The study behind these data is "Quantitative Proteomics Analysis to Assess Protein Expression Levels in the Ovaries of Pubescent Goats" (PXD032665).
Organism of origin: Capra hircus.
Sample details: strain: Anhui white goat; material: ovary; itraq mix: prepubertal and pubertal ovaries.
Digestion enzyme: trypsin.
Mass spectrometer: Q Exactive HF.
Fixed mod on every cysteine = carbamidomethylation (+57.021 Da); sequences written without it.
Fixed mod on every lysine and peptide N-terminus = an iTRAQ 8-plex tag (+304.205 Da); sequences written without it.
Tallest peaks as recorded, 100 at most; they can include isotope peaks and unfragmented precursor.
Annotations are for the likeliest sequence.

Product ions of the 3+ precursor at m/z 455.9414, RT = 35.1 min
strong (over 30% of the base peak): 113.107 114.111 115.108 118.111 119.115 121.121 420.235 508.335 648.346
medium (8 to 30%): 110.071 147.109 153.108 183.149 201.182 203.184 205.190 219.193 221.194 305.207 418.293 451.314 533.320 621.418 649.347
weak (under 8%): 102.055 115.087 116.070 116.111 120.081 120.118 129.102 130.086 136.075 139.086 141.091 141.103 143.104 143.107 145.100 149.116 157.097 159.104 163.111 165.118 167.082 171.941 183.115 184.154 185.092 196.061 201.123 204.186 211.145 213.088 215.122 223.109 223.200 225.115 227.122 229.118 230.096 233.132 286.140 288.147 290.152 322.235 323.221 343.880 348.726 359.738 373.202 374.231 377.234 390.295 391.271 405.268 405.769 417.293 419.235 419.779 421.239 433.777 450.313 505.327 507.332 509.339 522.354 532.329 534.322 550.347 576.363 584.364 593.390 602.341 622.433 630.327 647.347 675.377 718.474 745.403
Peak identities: 113.107 = reporter ion; 114.111 = reporter ion; 115.108 = reporter ion; 116.111 = reporter ion; 118.111 = reporter ion; 119.115 = reporter ion; 120.118 = reporter ion; 121.121 = reporter ion; 201.123 = internal LD-CO; 229.118 = internal LD; 359.738 = y4(2+); 420.235 = b1; 421.239 = b1 13C; 451.314 = y1; 505.327 = a2; 508.335 = y2; 509.339 = y2 13C; 533.320 = b2; 534.322 = b2 13C; 621.418 = y3; 630.327 = b3-H2O; 648.346 = b3; 649.347 = b3 13C; 718.474 = y4; 745.403 = b4
Candidate: DLDPIGK (almost certain)
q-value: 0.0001 | Precursor neutral mass: 1364.802 Da